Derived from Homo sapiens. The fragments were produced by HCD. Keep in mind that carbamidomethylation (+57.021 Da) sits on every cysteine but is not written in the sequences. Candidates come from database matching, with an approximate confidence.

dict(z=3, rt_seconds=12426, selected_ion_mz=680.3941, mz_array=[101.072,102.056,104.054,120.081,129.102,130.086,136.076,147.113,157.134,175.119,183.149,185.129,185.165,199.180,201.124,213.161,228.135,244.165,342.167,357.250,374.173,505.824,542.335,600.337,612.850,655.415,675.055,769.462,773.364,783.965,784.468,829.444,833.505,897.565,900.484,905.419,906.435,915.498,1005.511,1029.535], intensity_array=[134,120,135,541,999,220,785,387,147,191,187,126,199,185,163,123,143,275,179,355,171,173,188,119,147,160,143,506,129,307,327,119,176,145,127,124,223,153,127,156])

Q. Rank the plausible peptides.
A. [-17.0265]-QVYVDKLAELKNLGQPIK [99%]

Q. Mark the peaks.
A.
129.102,y1-H2O
136.076,Y immonium
769.462,y7
147.113,y1
357.250,y3
784.468,y14^2+i
783.965,y14^2
130.086,y1-NH3
542.335,y5
833.505,y15^2
505.824,y9^2
374.173,b3
655.415,y6
1029.535,b9
157.134,LA-CO internal
897.565,y8
228.135,NL internal
101.072,Q immonium
900.484,b8
185.129,LA internal
102.056,E immonium
829.444,b7

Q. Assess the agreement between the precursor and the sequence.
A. Theory gives m/z 680.3894; the error is then +7.0 ppm.

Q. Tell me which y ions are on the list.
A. y1, y3, y5, y6, y7, y8, y9, y14 and y15.

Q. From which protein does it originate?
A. Heat shock 70 kDa protein 4 (HSPA4, P34932), residues 669 to 686.